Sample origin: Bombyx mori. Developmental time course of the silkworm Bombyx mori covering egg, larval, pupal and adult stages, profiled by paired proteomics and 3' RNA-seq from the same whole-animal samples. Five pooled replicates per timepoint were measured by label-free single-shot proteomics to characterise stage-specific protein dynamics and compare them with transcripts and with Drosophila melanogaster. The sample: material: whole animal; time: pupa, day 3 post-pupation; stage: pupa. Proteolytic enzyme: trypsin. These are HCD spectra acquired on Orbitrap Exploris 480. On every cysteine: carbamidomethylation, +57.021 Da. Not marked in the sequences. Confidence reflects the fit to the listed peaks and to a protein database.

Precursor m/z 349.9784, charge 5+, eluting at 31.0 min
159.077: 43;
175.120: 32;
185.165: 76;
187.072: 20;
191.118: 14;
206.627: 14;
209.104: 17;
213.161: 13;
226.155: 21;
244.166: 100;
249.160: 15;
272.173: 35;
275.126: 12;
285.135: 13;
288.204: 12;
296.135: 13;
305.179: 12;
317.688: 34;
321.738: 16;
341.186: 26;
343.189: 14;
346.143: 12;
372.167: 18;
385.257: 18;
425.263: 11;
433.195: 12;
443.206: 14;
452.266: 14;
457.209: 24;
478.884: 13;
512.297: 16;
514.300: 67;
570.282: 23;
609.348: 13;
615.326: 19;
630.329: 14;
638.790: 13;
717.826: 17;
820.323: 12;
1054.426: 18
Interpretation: VLVSAHHEEEYAHPK
How sure: 99%
Mods: none
Monoisotopic mass: 1744.8533 Da
Explained intensity: 38%
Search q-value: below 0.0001
Precursor neutral mass: 1744.856 Da
Order not fixed by the main ion series: V1-L2, S4-A5, H6-E10, P14-K15
Fragment ions: a2 = 185.165, y3²⁺ = 191.118, b2 = 213.161, y2-H2O = 226.155, y2 = 244.166, internal SAH = 296.135, internal YAH = 372.167, internal SAHH = 433.195, y4 = 452.266, y12³⁺ = 478.884, y5 = 615.326, y10²⁺ = 638.790, y12²⁺ = 717.826